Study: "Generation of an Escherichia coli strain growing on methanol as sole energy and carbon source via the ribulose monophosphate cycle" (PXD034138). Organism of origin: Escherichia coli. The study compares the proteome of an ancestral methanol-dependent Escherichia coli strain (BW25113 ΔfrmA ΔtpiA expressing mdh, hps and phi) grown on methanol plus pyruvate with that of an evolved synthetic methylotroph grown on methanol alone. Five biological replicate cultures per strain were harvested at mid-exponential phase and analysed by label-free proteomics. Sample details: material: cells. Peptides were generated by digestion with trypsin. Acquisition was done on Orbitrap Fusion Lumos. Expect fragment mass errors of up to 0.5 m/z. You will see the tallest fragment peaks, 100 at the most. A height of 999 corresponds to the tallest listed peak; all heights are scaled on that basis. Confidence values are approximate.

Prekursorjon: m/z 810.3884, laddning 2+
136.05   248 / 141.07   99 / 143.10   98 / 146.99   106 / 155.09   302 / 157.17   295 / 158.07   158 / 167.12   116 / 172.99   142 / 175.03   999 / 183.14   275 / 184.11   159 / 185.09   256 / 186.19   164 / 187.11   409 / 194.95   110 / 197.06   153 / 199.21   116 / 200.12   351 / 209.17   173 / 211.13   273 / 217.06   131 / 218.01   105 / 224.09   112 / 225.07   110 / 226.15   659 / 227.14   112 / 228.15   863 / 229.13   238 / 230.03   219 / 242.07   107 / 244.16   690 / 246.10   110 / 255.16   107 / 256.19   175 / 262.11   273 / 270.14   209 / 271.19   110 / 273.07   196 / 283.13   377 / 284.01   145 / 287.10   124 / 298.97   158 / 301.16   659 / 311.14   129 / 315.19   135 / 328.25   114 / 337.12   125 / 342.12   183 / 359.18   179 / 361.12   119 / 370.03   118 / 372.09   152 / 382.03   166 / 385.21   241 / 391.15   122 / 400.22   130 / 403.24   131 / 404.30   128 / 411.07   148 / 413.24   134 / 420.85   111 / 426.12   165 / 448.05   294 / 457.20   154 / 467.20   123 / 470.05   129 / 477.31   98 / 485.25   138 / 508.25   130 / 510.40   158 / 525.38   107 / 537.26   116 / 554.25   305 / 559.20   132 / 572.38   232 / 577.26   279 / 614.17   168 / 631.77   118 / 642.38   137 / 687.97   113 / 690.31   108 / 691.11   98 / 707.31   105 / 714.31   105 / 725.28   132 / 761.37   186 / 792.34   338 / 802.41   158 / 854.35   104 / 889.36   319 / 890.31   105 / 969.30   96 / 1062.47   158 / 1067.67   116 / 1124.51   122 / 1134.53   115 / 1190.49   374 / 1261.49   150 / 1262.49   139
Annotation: 175.03: y1 +R; 391.15: y3 +TD; 448.05: y4 +G; 577.26: y5 +E; 690.31: y6 +I; 761.37: y7 +A; 889.36: y8 +K; 1190.49: y11 +EGD; 1261.49: y12 +A; 228.15: b2 +(carb)-AL; 359.18: b3 +M; 559.20: b5 +AE; 273.07: y2-17; 200.12: a2; 890.31: y8 isotope; 1262.49: y12 isotope
Hits: {"(carb)-ALMAEGDKAIEGTDR": "70%"}
Observed mass: 1618.762 Da